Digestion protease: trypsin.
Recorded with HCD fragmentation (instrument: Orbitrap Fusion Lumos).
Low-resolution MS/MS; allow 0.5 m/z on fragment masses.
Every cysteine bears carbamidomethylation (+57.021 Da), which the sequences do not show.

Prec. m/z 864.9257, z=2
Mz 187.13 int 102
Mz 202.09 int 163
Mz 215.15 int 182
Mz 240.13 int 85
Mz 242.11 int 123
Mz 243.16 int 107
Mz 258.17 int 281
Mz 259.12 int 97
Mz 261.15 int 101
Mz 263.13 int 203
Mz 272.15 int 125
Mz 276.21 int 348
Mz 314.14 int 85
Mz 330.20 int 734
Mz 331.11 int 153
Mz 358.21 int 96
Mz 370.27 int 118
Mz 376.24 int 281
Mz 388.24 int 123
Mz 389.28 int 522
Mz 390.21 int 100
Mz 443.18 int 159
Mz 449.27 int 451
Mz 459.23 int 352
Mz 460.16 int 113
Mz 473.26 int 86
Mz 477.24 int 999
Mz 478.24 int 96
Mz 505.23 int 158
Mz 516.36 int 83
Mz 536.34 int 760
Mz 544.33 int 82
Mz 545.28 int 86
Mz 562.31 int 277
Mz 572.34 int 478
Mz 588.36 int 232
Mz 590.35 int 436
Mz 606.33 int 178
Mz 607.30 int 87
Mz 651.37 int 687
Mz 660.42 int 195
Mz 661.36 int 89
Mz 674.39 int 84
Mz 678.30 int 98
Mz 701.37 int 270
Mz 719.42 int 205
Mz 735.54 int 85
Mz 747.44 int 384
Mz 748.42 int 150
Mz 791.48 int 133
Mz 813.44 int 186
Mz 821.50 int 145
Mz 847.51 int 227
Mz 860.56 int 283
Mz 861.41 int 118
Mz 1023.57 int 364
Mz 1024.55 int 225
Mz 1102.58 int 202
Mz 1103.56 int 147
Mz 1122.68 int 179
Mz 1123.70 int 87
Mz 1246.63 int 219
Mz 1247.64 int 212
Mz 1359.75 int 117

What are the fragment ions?
388.24: y3+
516.36: y4+
660.42: y6+
747.44: y7+
860.56: y8+
1023.57: y9+
1122.68: y10+
821.50: y14++
202.09: b2+
258.17: y2-NH3+
370.27: y3-H2O+
314.14: b3-NH3+
443.18: b4-NH3+
590.35: b5-NH3+
678.30: a6+
661.36: y6+ iso1
748.42: y7+ iso1
861.41: y8+ iso1
1024.55: y9+ iso1
1123.70: y10+ iso1

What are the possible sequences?
- SNEEFVYISGSQIQK | very high, 99%

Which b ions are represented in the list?
b2.

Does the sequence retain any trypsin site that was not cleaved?
No missed sites.